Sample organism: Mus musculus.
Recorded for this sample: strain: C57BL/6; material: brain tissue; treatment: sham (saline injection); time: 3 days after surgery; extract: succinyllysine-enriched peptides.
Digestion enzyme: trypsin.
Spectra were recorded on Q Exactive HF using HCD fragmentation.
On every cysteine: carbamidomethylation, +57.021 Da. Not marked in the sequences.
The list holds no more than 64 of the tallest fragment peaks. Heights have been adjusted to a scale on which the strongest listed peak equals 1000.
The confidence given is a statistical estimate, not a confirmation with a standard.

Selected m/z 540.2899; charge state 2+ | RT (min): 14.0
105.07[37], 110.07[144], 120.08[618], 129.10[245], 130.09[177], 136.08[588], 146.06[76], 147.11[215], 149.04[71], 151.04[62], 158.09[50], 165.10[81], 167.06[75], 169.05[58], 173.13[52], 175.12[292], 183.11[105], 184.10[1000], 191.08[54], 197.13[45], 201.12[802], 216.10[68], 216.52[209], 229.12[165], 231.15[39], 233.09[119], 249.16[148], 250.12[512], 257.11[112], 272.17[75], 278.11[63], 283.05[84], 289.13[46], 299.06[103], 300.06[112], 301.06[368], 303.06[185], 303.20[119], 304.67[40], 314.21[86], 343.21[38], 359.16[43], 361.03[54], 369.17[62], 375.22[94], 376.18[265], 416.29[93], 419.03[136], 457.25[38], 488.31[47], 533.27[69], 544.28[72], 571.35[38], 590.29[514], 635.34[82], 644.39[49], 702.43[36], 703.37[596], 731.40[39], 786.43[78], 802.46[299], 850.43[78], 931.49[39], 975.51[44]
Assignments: 136.08 [imm Y] | 250.12 [a2] | 802.46 [y7] | 129.10 [y1-H2O] | 147.11 [y1] | 130.09 [y1-NH3] | 303.20 [y3] | 416.29 [y4] | 278.11 [b2] | 644.39 [y5]
Possible peptides:
1) NYGTK(succ)LGVK - 0.98
Chemical formula: C48H78N12O16
Precursor mass error: -0.6 ppm
Explained intensity: 23%
Cleavages seen: 5 of 8
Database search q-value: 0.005
Residues whose order the peaks leave open: N1-Y2, G3-T4, G7-V8